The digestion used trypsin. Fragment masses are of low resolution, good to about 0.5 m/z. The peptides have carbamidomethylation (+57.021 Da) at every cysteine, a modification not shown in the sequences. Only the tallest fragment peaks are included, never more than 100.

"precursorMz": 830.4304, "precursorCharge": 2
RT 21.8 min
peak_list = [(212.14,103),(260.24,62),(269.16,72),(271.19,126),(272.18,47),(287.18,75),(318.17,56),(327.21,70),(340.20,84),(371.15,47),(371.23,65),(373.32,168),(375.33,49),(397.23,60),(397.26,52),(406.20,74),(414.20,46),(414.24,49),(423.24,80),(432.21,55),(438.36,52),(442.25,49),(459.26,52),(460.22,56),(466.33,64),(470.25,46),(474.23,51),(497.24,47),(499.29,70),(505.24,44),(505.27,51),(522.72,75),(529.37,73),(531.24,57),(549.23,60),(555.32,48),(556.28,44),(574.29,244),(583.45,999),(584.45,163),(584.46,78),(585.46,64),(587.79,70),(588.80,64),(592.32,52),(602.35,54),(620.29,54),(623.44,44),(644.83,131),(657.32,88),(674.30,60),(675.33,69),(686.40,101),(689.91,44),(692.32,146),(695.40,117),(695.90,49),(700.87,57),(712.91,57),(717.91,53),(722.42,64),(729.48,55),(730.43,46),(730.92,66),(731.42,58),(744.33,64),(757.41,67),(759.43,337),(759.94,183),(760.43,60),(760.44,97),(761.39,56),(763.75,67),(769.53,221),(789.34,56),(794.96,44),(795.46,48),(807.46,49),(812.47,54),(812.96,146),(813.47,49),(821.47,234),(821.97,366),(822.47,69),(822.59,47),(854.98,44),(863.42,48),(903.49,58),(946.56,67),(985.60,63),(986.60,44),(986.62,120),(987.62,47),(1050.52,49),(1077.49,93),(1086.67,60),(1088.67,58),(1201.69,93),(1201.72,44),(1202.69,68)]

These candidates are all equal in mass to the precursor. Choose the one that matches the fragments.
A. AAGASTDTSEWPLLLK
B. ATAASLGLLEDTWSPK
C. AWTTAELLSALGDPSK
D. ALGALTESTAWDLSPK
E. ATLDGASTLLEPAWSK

Option A: AAGASTDTSEWPLLLK. Tally of matched b and y ions: 16 for A, 3 for B, 3 for C, 3 for D and 6 for E.

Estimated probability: 0.99
Marked peaks:
260.24: y(2)+
373.32: y(3)+
583.45: y(5)+
769.53: y(6)+
985.60: y(8)+
1086.67: y(9)+
1201.69: y(10)+
695.40: y(12)++
759.43: y(14)++
271.19: b(4)+
459.26: b(6)+
574.29: b(7)+
675.33: b(8)+
1077.49: b(11)+
686.40: y(12)-H2O++
340.20: b(5)-H2O+
657.32: b(8)-H2O+
744.33: b(9)-H2O+
863.42: a(10)+
821.47: parent-H2O++
584.45: y(5)+ isotope
986.60: y(8)+ isotope